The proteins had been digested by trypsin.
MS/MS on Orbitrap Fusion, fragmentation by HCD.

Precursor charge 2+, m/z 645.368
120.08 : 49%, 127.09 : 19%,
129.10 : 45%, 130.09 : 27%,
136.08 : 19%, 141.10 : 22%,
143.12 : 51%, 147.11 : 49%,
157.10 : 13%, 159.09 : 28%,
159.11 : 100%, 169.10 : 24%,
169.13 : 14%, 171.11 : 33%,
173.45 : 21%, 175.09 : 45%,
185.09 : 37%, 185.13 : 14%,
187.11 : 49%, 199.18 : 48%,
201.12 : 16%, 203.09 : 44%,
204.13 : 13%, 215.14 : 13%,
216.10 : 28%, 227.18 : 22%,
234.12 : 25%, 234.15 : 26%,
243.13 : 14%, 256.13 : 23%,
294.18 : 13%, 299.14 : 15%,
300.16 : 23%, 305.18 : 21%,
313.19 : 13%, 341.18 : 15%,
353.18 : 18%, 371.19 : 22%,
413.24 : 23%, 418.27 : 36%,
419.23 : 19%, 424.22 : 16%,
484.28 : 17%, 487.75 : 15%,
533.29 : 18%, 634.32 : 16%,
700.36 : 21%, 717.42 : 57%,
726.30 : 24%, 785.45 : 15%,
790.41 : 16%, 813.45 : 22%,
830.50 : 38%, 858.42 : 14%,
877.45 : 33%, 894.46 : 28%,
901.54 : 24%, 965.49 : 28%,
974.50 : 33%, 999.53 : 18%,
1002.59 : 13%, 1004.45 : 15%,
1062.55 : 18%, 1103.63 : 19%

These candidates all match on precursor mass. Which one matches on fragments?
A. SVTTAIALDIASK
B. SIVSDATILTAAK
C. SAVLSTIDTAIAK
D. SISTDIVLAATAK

Candidate A: SVTTAIALDIASK. Totals of matched b and y ions: 11 for A, 2 for B, 1 for C and 4 for D.

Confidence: 99%
Marked peaks: [(147.11, "y(1)"), (234.15, "y(2)"), (305.18, "y(3)"), (418.27, "y(4)"), (533.29, "y(5)"), (717.42, "y(7)"), (830.50, "y(8)"), (901.54, "y(9)"), (1002.59, "y(10)"), (1103.63, "y(11)"), (187.11, "b(2)"), (129.10, "y(1)-H2O"), (130.09, "y(1)-NH3"), (169.10, "b(2)-H2O"), (371.19, "b(4)-H2O"), (159.11, "a(2)"), (300.16, "internal ALD"), (413.24, "internal IALD")]
Likely interfering peptide: AMLPSGVLENMK, charge 2, m/z 645.33; its peaks: b(2) 203.09, y(5) 634.32, y(7) 790.41, y(8) 877.45, y(9) 974.50